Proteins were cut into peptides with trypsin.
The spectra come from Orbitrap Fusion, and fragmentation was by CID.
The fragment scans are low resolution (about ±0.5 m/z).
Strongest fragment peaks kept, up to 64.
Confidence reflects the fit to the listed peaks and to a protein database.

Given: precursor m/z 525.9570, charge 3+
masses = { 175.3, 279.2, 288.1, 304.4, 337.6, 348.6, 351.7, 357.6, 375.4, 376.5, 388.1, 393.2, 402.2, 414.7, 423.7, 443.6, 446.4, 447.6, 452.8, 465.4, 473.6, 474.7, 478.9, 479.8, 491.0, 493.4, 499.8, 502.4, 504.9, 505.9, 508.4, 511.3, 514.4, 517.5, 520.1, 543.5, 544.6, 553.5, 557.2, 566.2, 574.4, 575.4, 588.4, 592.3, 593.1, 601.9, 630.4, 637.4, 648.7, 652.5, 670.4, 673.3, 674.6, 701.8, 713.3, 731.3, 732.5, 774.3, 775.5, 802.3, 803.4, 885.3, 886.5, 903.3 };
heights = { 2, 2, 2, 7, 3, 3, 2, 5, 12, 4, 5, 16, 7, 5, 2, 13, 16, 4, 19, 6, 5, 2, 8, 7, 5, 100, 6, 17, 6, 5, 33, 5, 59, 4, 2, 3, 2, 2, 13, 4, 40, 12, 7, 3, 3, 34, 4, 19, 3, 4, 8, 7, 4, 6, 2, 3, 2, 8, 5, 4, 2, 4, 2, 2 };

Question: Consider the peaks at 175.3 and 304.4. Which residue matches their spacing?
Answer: gap=129.1; residue=glutamate (E); residue mass=129.0

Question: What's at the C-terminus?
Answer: Arginine, written R.

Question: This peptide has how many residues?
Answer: Residues: 13.

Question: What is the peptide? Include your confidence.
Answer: [TMT6plex]-EALSTATVQAAER, probability 99%

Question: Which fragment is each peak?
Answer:
y1+ 175.3
y2+ 304.4
y3+ 375.4
y4+ 446.4
y5+ 574.4
y7+ 774.3
y10++ 517.5
b3+ 543.5
b4+ 630.4
y10-H2O++ 508.4
b6-H2O++ 393.2
b7-H2O++ 443.6
b9-H2O++ or y5-NH3+ 557.2
y3+ M+1 376.5
y5+ M+1 575.4
y7+ M+1 775.5

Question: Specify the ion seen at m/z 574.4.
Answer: It is y5+ at m/z 574.4: the last 5 residues (QAAER), charge 1+.

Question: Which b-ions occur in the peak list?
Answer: b3 and b4.

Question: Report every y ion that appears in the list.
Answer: y1, y2, y3, y4, y5, y7 and y10.